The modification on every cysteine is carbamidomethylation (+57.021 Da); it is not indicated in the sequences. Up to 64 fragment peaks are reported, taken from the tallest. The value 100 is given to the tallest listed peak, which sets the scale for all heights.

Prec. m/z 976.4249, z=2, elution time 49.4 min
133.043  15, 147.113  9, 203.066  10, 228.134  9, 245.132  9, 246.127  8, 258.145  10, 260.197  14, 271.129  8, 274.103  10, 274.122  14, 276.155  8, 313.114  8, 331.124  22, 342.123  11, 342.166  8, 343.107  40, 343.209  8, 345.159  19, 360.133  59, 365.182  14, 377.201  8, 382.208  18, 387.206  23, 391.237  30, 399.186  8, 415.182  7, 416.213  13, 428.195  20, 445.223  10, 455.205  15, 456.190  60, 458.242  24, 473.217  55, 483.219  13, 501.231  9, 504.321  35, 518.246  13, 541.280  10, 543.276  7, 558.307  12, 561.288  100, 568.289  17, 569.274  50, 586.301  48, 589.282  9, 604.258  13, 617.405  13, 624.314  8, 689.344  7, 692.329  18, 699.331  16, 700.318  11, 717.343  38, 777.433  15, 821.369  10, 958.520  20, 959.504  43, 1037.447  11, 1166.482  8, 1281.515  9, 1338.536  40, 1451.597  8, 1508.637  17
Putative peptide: SDAGLGLGDETDEMPSTEK
Est. probability: 0.99
Mass error: -0.6 ppm
Explained intensity: 28%
Backbone bonds with an ion: 15 of 18
Protein match: Filamin-C (FLNC, Q14315)
Neutral mass: 1950.835 Da
Explained peaks: y1 at 147.113; y2 at 276.155; y3 at 377.201; y5 at 561.288; y6 at 692.329; y7 at 821.369; y9 at 1037.447; y10 at 1166.482; y11 at 1281.515; y12 at 1338.536; y14 at 1508.637; b2 at 203.066; b3 at 274.103; b4 at 331.124; b6 at 501.231; y2-H2O at 258.145; y5-H2O at 543.276; b4-H2O at 313.114; b6-H2O at 483.219; int. GLG at 228.134; int. LGDE at 415.182

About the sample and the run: The sample comes from Homo sapiens. Sample conditions: clinical group: histologically normal; time: adult; material: prostate; extract: basic reversed-phase peptide fractionation; method: basic reversed-phase fractionation, LTQ Orbitrap Elite; fraction: 14. Frag. method: HCD.